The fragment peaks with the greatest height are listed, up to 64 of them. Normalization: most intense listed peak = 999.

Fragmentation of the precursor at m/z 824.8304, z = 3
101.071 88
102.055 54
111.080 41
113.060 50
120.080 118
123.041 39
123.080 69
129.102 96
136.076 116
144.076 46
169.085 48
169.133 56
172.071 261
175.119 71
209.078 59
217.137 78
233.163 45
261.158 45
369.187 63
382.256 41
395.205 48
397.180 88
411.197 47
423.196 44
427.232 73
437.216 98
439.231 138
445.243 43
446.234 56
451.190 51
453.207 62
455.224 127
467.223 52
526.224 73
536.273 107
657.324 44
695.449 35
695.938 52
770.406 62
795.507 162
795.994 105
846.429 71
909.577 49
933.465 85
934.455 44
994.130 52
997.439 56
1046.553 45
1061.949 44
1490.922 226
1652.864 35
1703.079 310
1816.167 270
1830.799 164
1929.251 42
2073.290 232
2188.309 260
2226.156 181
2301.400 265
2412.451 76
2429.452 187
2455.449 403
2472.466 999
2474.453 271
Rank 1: (+43.01)-QLDSGLLLVTGPLVINRVPLRR - 40%; something unlisted - 60%
Measured neutral mass: 2471.469 Da
Assignments:
101.071 88 imm. Q
102.055 54 unknown
111.080 41 unknown
113.060 50 unknown
120.080 118 unknown
123.041 39 unknown
123.080 69 unknown
129.102 96 unknown
136.076 116 unknown
144.076 46 a1+
169.085 48 unknown
169.133 56 unknown
172.071 261 b1+
175.119 71 y1+
209.078 59 unknown
217.137 78 unknown
233.163 45 unknown
261.158 45 unknown
369.187 63 unknown
382.256 41 unknown
395.205 48 unknown
397.180 88 unknown
411.197 47 unknown
423.196 44 unknown
427.232 73 unknown
437.216 98 unknown
439.231 138 unknown
445.243 43 unknown
446.234 56 unknown
451.190 51 unknown
453.207 62 unknown
455.224 127 unknown
467.223 52 unknown
526.224 73 b5-H2O+
536.273 107 unknown
657.324 44 b6+
695.449 35 y12++
695.938 52 unknown
770.406 62 b7+
795.507 162 y14++
795.994 105 unknown
846.429 71 unknown
909.577 49 unknown
933.465 85 unknown
934.455 44 unknown
994.130 52 unknown
997.439 56 unknown
1046.553 45 unknown
1061.949 44 unknown
1490.922 226 y13+
1652.864 35 unknown
1703.079 310 y15+
1816.167 270 y16+
1830.799 164 unknown
1929.251 42 y17+
2073.290 232 y19+
2188.309 260 y20+
2226.156 181 unknown
2301.400 265 y21+
2412.451 76 unknown
2429.452 187 unknown
2455.449 403 unknown
2472.466 999 parent+
2474.453 271 unknown

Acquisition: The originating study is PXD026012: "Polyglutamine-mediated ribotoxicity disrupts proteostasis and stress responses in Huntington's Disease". Species in the dataset: Homo sapiens and Mus musculus. Conditions of this sample: method: HCD, Orbitrap MS/MS peak list (MaxQuant). The proteins underwent trypsin digestion. The software merged each recognised isotope cluster into one peak at charge 1.